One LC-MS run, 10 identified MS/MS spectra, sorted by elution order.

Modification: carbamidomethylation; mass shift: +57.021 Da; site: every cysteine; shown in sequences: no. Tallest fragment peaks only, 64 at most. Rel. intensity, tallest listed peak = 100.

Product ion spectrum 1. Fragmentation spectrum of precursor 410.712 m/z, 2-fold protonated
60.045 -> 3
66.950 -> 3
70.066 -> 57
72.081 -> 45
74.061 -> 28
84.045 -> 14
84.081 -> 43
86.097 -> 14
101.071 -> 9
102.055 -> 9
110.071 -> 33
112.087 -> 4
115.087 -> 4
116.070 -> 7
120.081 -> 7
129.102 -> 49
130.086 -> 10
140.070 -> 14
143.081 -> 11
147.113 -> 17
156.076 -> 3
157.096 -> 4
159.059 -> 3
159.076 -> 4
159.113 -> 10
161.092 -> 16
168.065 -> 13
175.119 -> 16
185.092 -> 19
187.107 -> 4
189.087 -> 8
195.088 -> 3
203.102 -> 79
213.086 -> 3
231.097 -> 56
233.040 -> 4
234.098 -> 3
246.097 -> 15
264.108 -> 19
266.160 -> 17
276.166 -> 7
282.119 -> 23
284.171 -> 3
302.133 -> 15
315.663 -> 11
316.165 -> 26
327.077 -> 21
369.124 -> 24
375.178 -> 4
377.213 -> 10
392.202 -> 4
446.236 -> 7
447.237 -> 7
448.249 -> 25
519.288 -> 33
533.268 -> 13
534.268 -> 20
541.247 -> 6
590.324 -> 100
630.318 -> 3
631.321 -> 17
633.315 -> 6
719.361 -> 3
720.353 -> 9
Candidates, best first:
- TEAAATTR, confident, 99%
Calculated mass: 819.4086 Da; Explained intensity: 37%; Bonds covered: 7 of 7; Observed mass: 819.409 Da
Explained peaks: {"175.119": "y1", "276.166": "y2", "377.213": "y3", "448.249": "y4", "519.288": "y5", "590.324": "y6", "719.361": "y7", "231.097": "b2", "302.133": "b3", "213.086": "b2-18", "74.061": "a1", "203.102": "a2", "84.045": "imm E-18", "102.055": "imm E", "112.087": "imm R-17"}

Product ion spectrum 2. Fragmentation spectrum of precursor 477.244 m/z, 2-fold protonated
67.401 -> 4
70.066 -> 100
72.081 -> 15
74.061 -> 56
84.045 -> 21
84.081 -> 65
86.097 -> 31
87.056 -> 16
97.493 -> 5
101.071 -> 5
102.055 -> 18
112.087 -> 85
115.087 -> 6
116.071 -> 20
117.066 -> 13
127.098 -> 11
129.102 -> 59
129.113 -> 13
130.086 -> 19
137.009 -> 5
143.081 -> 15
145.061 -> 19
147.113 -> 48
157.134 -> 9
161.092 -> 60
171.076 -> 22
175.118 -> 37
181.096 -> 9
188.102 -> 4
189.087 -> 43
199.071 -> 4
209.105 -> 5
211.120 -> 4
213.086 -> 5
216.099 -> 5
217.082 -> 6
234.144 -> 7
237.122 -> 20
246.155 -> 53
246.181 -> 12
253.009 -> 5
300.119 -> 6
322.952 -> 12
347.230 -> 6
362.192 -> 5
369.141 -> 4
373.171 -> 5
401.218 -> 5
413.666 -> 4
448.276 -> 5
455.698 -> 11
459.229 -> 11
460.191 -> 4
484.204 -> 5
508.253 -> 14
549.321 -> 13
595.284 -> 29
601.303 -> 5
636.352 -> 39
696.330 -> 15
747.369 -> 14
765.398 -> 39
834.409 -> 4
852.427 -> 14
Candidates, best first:
- TSESTTTVK, confident, 99%
Calculated mass: 952.4713 Da; Explained intensity: 46%; Bonds covered: 8 of 8; Protein match: Erbin (ERBIN, F7GX57); Observed mass: 952.473 Da
Explained peaks: {"147.113": "y1", "246.181": "y2", "347.230": "y3", "448.276": "y4", "549.321": "y5", "636.352": "y6", "765.398": "y7", "852.427": "y8", "189.087": "b2", "129.102": "y1-18", "130.086": "y1-17", "171.076": "b2-18", "300.119": "b3-18", "74.061": "a1", "161.092": "a2", "72.081": "imm V", "84.045": "imm E-18", "84.081": "imm K-17", "102.055": "imm E"}

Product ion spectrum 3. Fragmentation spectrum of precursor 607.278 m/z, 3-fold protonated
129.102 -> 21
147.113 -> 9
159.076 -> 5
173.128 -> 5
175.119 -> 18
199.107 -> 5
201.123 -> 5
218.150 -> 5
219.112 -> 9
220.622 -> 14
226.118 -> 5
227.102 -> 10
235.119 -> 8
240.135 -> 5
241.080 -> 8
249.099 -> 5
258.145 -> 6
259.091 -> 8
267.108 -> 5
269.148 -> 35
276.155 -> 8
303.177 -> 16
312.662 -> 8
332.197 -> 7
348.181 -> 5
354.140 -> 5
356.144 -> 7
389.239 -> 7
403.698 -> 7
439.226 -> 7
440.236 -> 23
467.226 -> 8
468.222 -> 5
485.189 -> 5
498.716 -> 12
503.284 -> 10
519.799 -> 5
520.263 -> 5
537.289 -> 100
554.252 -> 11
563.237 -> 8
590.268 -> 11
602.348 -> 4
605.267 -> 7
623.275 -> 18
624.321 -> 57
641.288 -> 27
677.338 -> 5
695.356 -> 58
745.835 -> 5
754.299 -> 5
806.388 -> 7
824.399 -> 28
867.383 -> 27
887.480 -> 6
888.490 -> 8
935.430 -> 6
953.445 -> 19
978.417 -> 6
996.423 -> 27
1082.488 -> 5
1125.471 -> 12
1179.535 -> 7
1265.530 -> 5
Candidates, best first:
- LSEHSSPEEEASPHQR, confident, 99%
Calculated mass: 1818.8133 Da; Explained intensity: 84%; Bonds covered: 14 of 15; Protein match: Protein phosphatase 1 regulatory subunit 1B (PPP1R1B, A0A5F8AVN2); Observed mass: 1818.812 Da
Explained peaks: {"175.119": "y1", "303.177": "y2", "440.236": "y3", "220.622": "y3^2", "537.289": "y4", "269.148": "y4^2", "624.321": "y5", "312.662": "y5^2", "695.356": "y6", "348.181": "y6^2", "824.399": "y7", "953.445": "y8", "1082.488": "y9", "1179.535": "y10", "590.268": "y10^2", "745.835": "y13^2", "201.123": "b2", "467.226": "b4", "554.252": "b5", "641.288": "b6", "867.383": "b8", "996.423": "b9", "498.716": "b9^2", "1125.471": "b10", "563.237": "b10^2", "520.263": "y4-17", "806.388": "y7-18", "403.698": "y7-18^2", "935.430": "y8-18", "468.222": "y8-18^2", "623.275": "b6-18", "978.417": "b9-18", "1265.530": "b12-18", "173.128": "a2", "439.226": "a4", "159.076": "internal-AS", "199.107": "internal-PE-28", "227.102": "internal-PE", "235.119": "internal-PH", "241.080": "internal-EE-18", "249.099": "internal-EH-18", "259.091": "internal-EE", "267.108": "internal-EH", "354.140": "internal-SEH", "356.144": "internal-PEE", "485.189": "internal-PEEE"}

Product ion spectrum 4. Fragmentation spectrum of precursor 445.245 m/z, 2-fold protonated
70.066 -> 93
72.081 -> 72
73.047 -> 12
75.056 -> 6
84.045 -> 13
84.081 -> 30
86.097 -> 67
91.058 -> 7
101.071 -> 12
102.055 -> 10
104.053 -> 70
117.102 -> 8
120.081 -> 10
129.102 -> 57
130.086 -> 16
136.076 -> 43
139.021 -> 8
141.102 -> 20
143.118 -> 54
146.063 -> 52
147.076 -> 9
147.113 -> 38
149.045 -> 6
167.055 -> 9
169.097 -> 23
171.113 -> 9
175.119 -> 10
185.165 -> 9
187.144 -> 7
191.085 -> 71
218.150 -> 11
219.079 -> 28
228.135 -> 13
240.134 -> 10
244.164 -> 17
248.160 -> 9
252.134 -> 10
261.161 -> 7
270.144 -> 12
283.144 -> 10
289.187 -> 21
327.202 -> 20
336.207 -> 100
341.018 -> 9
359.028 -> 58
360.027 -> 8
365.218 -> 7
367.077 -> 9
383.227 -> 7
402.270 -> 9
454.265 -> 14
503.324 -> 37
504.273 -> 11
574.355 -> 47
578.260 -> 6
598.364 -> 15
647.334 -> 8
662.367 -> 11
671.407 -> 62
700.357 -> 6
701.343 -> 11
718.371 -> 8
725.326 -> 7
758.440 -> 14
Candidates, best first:
- MSPATIAAK, confident, 99%
Calculated mass: 888.4739 Da; Explained intensity: 57%; Bonds covered: 7 of 8; Observed mass: 888.475 Da
Explained peaks: {"147.113": "y1", "218.150": "y2", "289.187": "y3", "402.270": "y4", "574.355": "y6", "671.407": "y7", "336.207": "y7^2", "758.440": "y8", "219.079": "b2", "129.102": "y1-18", "130.086": "y1-17", "327.202": "y7-18^2", "191.085": "a2", "141.102": "internal-PA-28", "169.097": "internal-PA", "252.134": "internal-PAT-18", "270.144": "internal-PAT", "383.227": "internal-PATI", "454.265": "internal-PATIA", "70.066": "imm P", "84.081": "imm K-17", "86.097": "imm L/I", "104.053": "imm M"}

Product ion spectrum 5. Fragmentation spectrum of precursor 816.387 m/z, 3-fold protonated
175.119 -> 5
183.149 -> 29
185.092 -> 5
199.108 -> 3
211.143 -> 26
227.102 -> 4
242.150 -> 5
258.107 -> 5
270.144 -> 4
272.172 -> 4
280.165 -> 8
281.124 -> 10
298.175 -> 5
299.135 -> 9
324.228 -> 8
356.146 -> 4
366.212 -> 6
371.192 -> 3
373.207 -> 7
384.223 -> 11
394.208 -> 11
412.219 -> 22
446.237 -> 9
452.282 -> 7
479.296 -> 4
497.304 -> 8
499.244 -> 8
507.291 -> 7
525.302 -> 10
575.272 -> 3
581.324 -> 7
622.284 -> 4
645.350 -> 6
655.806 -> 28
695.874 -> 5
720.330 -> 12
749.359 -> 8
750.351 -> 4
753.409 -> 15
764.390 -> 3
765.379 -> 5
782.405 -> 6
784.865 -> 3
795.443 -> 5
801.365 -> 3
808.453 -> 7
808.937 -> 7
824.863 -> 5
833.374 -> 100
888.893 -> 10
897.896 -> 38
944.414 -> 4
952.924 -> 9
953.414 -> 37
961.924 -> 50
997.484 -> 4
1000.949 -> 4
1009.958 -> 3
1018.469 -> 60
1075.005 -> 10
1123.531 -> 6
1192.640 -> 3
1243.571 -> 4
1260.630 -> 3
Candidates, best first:
- GGSPIIQEPEEPSEHREESSPR, confident, 99%
Calculated mass: 2446.1361 Da; Explained intensity: 85%; Bonds covered: 13 of 21; Observed mass: 2446.139 Da
Explained peaks: {"175.119": "y1", "272.172": "y2", "446.237": "y4", "575.272": "y5", "997.484": "y8", "499.244": "y8^2", "655.806": "y11^2", "720.330": "y12^2", "833.374": "y14^2", "897.896": "y15^2", "961.924": "y16^2", "1018.469": "y17^2", "1075.005": "y18^2", "1123.531": "y19^2", "749.359": "y19^3", "299.135": "b4", "412.219": "b5", "525.302": "b6", "782.405": "b8", "824.863": "y14-17^2", "888.893": "y15-18^2", "952.924": "y16-18^2", "953.414": "y16-17^2", "1009.958": "y17-17^2", "281.124": "b4-18", "394.208": "b5-18", "507.291": "b6-18", "764.390": "b8-18", "765.379": "b8-17", "384.223": "a5", "497.304": "a6", "183.149": "internal-PI-28", "185.092": "internal-SP", "199.108": "internal-EP-28", "211.143": "internal-PI", "227.102": "internal-EP", "242.150": "internal-IQ", "258.107": "internal-QE", "280.165": "internal-SPI-18", "298.175": "internal-SPI", "324.228": "internal-PII", "356.146": "internal-EPE", "371.192": "internal-IQE"}

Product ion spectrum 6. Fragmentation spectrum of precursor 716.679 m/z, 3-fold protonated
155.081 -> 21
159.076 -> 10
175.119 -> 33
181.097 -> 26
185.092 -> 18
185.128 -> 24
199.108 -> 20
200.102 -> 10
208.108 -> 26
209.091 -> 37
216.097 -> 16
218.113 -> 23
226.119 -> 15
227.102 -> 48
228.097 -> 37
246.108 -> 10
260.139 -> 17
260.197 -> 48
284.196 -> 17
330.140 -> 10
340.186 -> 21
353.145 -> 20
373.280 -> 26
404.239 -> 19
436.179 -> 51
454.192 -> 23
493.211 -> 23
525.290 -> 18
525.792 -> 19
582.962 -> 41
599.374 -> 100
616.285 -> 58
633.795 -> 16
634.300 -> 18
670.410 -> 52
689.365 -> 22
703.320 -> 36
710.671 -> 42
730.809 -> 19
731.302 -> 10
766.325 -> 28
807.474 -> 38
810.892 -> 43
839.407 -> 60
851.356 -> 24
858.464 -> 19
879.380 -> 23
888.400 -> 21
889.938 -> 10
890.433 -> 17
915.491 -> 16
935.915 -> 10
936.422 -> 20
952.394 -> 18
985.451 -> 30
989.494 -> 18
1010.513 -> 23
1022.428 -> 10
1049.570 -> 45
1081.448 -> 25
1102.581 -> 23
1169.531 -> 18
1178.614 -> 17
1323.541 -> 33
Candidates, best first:
- QPSGTGPEDTEGGQHAPELLK, confident, 99%
Calculated mass: 2147.0131 Da; Explained intensity: 64%; Bonds covered: 11 of 20; Observed mass: 2147.015 Da
Explained peaks: {"260.197": "y2", "373.280": "y3", "599.374": "y5", "670.410": "y6", "807.474": "y7", "404.239": "y7^2", "1049.570": "y10", "525.290": "y10^2", "1178.614": "y11", "810.892": "y15^2", "839.407": "y16^2", "889.938": "y17^2", "226.119": "b2", "208.108": "b2-18", "209.091": "b2-17", "353.145": "b4-17", "454.192": "b5-17", "851.356": "b9-18", "952.394": "b10-18", "1081.448": "b11-18", "1323.541": "b14-18", "730.809": "b15-18^2", "731.302": "b15-17^2", "766.325": "b16-18^2", "879.380": "b18-18^2", "935.915": "b19-18^2", "710.671": "prec-18^3", "155.081": "internal-GP", "159.076": "internal-GT", "185.092": "internal-PS", "199.108": "internal-PE-28", "216.097": "internal-GTG", "227.102": "internal-PE", "228.097": "internal-SGT-18", "246.108": "internal-SGT", "340.186": "internal-PEL", "525.792": "y10^2 13C", "890.433": "y17^2 13C", "936.422": "b19-18^2 13C"}

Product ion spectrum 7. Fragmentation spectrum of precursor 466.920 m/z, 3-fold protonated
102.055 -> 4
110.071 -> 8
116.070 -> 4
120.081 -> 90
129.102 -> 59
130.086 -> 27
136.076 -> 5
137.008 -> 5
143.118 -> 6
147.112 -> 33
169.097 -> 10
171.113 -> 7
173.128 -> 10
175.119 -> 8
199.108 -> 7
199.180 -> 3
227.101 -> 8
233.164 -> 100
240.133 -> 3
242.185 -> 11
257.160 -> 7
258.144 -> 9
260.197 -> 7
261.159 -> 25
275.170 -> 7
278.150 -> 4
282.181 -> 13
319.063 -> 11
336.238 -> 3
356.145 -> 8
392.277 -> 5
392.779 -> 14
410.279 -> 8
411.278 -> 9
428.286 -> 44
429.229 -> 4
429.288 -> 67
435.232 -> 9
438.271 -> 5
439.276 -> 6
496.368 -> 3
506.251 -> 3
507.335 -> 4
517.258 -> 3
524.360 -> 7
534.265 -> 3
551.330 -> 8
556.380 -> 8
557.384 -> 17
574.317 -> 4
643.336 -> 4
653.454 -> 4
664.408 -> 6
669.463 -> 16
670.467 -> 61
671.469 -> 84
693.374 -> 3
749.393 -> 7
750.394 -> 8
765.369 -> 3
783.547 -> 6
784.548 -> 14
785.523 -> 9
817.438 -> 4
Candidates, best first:
- IPEEIDKALDQK, fairly confident, 90%
Calculated mass: 1397.7402 Da; Explained intensity: 17%; Bonds covered: 5 of 11; Observed mass: 1397.738 Da
Explained peaks: {"147.112": "y1", "275.170": "y2", "574.317": "y5", "817.438": "y7", "643.336": "y11^2", "129.102": "y1-18", "130.086": "y1-17", "257.160": "y2-18", "258.144": "y2-17", "102.055": "imm E"}

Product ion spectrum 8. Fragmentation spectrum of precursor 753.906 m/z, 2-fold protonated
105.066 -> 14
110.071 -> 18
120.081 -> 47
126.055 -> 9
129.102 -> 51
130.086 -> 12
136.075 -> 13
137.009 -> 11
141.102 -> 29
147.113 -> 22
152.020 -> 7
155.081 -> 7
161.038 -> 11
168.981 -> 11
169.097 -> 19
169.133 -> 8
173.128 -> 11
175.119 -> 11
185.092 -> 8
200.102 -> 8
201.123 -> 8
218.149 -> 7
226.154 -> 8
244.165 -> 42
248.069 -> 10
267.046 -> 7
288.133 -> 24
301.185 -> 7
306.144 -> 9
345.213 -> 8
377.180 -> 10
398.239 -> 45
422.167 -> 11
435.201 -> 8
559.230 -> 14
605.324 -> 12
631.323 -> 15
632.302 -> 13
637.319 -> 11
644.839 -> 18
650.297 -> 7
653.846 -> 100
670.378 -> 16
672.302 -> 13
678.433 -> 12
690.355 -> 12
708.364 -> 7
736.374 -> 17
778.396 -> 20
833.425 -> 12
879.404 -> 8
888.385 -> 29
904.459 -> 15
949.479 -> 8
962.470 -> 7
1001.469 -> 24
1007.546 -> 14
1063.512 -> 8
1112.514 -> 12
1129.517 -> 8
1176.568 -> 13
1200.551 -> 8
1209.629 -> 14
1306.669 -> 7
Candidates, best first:
- SLPPAEELPVETPK, fairly confident, 90%
Calculated mass: 1505.7977 Da; Explained intensity: 33%; Bonds covered: 6 of 13; Protein match: Proline-rich transmembrane protein 3 (PRRT3, F7HJU3); Observed mass: 1505.797 Da
Explained peaks: {"147.113": "y1", "244.165": "y2", "345.213": "y3", "670.378": "y6", "1209.629": "y11", "605.324": "y11^2", "653.846": "y12^2", "201.123": "b2", "129.102": "y1-18", "130.086": "y1-17", "226.154": "y2-18", "644.839": "y12-18^2", "173.128": "a2", "637.319": "internal-PPAEEL"}
Likely co-fragmented peptide: GTFAQLSELHCDK, 2+, precursor 753.36. Ions: b3 306.144, b4 377.180, y3 422.167, y4 559.230, y7 888.385, y8 1001.469

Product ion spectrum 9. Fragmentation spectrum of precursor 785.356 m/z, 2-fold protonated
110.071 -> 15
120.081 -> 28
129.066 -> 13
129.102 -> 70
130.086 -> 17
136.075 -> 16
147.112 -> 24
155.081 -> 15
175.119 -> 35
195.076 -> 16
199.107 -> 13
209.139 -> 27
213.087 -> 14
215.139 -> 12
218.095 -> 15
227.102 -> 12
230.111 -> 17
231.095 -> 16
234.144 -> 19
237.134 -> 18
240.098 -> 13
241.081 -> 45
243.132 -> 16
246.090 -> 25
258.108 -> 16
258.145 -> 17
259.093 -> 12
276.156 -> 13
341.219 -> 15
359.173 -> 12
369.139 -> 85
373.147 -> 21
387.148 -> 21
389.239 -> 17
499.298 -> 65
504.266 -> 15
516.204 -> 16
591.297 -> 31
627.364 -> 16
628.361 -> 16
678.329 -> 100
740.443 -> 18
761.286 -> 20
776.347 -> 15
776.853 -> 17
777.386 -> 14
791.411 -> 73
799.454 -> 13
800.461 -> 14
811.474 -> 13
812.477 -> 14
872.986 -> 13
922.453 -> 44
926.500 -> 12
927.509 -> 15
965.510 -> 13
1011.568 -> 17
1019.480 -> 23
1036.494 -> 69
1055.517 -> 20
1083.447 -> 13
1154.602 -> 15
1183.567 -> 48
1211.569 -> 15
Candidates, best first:
- EEQFNMLSSDLEK, confident, 99%
Calculated mass: 1568.7028 Da; Explained intensity: 63%; Bonds covered: 11 of 12; Observed mass: 1568.697 Da
Explained peaks: {"147.112": "y1", "276.156": "y2", "389.239": "y3", "504.266": "y4", "591.297": "y5", "678.329": "y6", "791.411": "y7", "922.453": "y8", "1036.494": "y9", "1183.567": "y10", "259.093": "b2", "387.148": "b3", "129.102": "y1-18", "130.086": "y1-17", "258.145": "y2-18", "1019.480": "y9-17", "241.081": "b2-18", "369.139": "b3-18", "516.204": "b4-18", "761.286": "b6-18", "231.095": "a2", "776.347": "prec-18^2", "776.853": "prec-17^2", "215.139": "internal-LE-28", "218.095": "internal-NM-28", "230.111": "internal-EQ-28", "240.098": "internal-EQ-18", "243.132": "internal-LE", "246.090": "internal-NM", "258.108": "internal-EQ", "359.173": "internal-NML", "120.081": "imm F"}
Likely co-fragmented peptide: VKEESLLPGTSGPEDALQPVQR, 3+, precursor 784.08. Ions: y1 175.119, y4 499.298, y6 740.443, b7 799.454, y7 811.474, y8 926.500

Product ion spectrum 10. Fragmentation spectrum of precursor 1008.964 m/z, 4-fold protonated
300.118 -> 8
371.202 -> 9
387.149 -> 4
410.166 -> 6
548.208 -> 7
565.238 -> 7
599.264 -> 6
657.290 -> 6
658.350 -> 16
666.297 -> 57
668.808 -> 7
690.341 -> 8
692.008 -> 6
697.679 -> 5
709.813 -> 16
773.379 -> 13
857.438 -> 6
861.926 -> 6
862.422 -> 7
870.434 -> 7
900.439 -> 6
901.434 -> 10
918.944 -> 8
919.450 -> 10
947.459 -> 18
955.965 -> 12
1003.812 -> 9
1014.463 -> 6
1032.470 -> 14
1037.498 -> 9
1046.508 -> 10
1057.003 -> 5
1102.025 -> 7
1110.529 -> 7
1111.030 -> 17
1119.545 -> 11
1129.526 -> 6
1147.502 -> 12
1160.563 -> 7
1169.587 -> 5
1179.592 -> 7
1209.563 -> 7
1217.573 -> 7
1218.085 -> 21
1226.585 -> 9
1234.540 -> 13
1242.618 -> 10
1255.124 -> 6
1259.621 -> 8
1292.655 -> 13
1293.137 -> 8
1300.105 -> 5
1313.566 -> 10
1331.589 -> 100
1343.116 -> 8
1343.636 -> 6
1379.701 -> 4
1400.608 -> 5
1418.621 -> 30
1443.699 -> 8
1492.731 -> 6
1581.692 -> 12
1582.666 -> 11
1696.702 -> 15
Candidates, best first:
- QSPDHPTVGAGVLHITENGPTEVDYSPSDMQDSSLSHK, fairly confident, 90%
Calculated mass: 4031.8443 Da; Explained intensity: 82%; Bonds covered: 17 of 37; Observed mass: 4031.827 Da
Explained peaks: {"371.202": "y3", "658.350": "y6", "773.379": "y7", "901.434": "y8", "1032.470": "y9", "1147.502": "y10", "1234.540": "y11", "1331.589": "y12", "666.297": "y12^2", "1418.621": "y13", "709.813": "y13^2", "1581.692": "y14", "1696.702": "y15", "599.264": "y16^3", "565.238": "b5", "862.422": "b8", "1259.621": "b13", "870.434": "b17^2", "955.965": "b19^2", "1119.545": "b22^2", "1226.585": "b24^2", "1443.699": "b28^2", "1014.463": "y9-18", "1313.566": "y12-18", "657.290": "y12-18^2", "1400.608": "y13-18", "410.166": "b4-18", "548.208": "b5-17", "1129.526": "b12-17", "1242.618": "b13-17", "690.341": "b14-17^2", "1492.731": "b15-17", "861.926": "b17-17^2", "918.944": "b18-17^2", "947.459": "b19-17^2", "1046.508": "b21-17^2", "1110.529": "b22-18^2", "1111.030": "b22-17^2", "1160.563": "b23-17^2", "1217.573": "b24-18^2", "1218.085": "b24-17^2", "1343.116": "b26-17^2", "300.118": "internal-SPD", "387.149": "internal-SPSD", "919.450": "b18-17^2 13C"}

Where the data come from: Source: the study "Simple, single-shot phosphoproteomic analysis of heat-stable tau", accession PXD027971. Species listed for the study: Macaca mulatta and Rattus norvegicus. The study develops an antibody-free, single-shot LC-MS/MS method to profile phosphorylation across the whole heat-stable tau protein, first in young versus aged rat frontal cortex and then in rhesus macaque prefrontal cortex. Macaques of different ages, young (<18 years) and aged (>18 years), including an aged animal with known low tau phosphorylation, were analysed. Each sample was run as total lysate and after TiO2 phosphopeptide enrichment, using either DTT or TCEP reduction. Recorded for this sample: material: dorsolateral prefrontal cortex; time: 19.5 years of age; age group: aged, low tau phosphorylation; extract: heat-stable fraction, total lysate (unenriched). The proteins underwent trypsin digestion. The mass spectrometer was Q Exactive.